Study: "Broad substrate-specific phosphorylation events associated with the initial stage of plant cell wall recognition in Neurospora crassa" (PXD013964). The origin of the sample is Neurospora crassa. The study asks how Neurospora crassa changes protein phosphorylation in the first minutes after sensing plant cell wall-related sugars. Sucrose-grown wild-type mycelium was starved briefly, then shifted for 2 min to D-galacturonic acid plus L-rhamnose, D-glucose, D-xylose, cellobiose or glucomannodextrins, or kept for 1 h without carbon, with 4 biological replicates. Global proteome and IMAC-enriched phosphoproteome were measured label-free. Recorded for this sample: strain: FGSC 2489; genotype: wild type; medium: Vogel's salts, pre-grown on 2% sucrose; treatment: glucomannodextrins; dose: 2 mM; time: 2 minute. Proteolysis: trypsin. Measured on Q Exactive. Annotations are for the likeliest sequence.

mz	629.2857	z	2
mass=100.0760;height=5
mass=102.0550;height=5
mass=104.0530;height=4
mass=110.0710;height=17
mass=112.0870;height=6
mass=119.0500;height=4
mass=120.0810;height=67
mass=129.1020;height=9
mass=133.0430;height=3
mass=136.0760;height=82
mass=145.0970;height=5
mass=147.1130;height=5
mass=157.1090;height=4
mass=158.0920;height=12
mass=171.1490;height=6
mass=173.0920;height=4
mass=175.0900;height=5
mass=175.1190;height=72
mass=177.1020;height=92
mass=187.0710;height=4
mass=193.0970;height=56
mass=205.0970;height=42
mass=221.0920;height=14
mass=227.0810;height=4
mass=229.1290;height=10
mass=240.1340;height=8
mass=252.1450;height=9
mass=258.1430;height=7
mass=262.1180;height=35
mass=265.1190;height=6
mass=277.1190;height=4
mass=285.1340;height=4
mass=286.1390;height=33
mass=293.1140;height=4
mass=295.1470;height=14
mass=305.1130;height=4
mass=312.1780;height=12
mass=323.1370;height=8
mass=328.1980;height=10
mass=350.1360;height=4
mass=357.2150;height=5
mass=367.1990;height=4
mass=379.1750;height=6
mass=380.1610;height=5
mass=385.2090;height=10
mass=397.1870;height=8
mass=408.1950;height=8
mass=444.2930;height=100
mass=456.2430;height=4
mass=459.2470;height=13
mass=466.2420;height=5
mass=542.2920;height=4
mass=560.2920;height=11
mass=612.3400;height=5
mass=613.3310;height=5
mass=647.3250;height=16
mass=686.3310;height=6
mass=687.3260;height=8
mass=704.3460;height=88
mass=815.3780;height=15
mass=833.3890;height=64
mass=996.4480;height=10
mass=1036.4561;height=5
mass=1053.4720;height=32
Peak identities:
175.1190 → y1
312.1780 → y2
459.2470 → y3
560.2920 → y4
647.3250 → y5
704.3460 → y6
833.3890 → y7
996.4480 → y8
1053.4720 → y9
205.0970 → b2
262.1180 → b3
157.1090 → y1-H2O
158.0920 → y1-NH3
686.3310 → y6-H2O
687.3260 → y6-NH3
815.3780 → y7-H2O
408.1950 → y7-H2O 2+
1036.4561 → y9-NH3
177.1020 → a2
187.0710 → int. EG
193.0970 → int. GY-CO
221.0920 → int. GY
265.1190 → int. YE-CO
285.1340 → int. FH
293.1140 → int. YE
350.1360 → int. GYE
102.0550 → imm E
110.0710 → imm H
112.0870 → imm R-NH3
120.0810 → imm F
136.0760 → imm Y
Likeliest peptide: GFGYEGSTFHR
P(correct): 99%
Molecular formula: C57H76N16O17
Theoretical neutral mass: 1256.5574 Da
Share of listed intensity explained: 72%
Neutral mass: 1256.557 Da
Order taken from the database: G1-F2